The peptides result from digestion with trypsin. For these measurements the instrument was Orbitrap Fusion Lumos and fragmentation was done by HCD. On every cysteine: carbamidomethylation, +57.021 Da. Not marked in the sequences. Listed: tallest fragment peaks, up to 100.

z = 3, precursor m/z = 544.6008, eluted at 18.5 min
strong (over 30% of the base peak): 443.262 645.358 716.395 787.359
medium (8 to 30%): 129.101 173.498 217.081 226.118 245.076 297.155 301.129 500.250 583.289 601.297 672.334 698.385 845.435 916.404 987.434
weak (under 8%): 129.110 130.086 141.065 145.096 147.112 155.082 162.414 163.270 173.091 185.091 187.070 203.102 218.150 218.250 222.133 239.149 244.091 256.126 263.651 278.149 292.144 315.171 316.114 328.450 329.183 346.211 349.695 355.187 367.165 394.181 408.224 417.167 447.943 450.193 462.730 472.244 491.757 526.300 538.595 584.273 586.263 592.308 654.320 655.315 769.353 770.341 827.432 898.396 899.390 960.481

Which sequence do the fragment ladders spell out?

Charge 3+ and m/z 544.6008 put the neutral mass of the precursor at 1630.781 Da.

y ladder from the C-terminus, baseline water + proton = 19.018:
y1 147.112: +128.094 = K
y2 218.150: +71.038 = A
y3 346.211: +128.061 = Q
y4 443.262: +97.051 = P
y6 645.358: +202.096 = perhaps A + M, or T + T (order unknown)
y7 716.395: +71.037 = A
y8 845.435: +129.040 = E
y9 960.481: +115.046 = D
Subtract the last y ion from the whole peptide (MH+): 671.31 = a gap, not read here

b series, reading in from the N-terminus, initial value a proton (1.007):
b ion 500.250: +499.243 = a gap, not read here
b ion 601.297: +101.047 = T
b ion 672.334: +71.037 = A
b ion 787.359: +115.025 = D
b ion 916.404: +129.045 = E
b ion 987.434: +71.030 = A

Together the steps give <499.243>TADEA<202.096>PQAK, with each open stretch written as its mass.

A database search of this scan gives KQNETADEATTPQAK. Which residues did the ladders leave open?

499.243 Da is KQNE, whose residues add up to 499.239.
202.096 Da is TT, whose residues add up to 202.095.
The peptide's calculated mass is 1630.780 Da.

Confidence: 99%
Fragment matches:
* 443.262 = y4
* 645.358 = y6
* 787.359 = b7
* 716.395 = y7
* 916.404 = b8
* 672.334 = b6
* 601.297 = b5
* 245.076 = int(DE)
* 583.289 = b5-H2O
* 226.118 = int(PQ)
* 129.101 = y1-H2O
* 297.155 = int(PQA)
* 698.385 = y7-H2O
* 845.435 = y8
* 500.250 = b4
* 987.434 = b9
* 217.081 = int(DE-CO)
* 218.150 = y2
* 292.144 = b5-H2O++
* 187.070 = int(AD)
* 316.114 = int(ADE)
* 185.091 = int(TT-H2O)
* 770.341 = b7-NH3
* 173.091 = int(TA)
* 222.133 = y4++
* 584.273 = b5-NH3
* 654.320 = b6-H2O
* 244.091 = int(NE)
* 899.390 = b8-NH3
* 130.086 = y1-NH3
* 349.695 = y7-H2O++
* 526.300 = y5-H2O
* 898.396 = b8-H2O
* 655.315 = b6-NH3
* 960.481 = y9
* 450.193 = b8-NH3++
* 586.263 = b11-H2O++
* 769.353 = b7-H2O
* 827.432 = y8-H2O
* 538.595 = precursor-H2O+++
* 203.102 = int(TT)
* 346.211 = y3
* 329.183 = y3-NH3
* 147.112 = y1
* 394.181 = b7++
* 239.149 = b2-H2O
* 155.082 = int(TA-H2O)
* 263.651 = y5-H2O++
* 145.096 = int(TA-CO)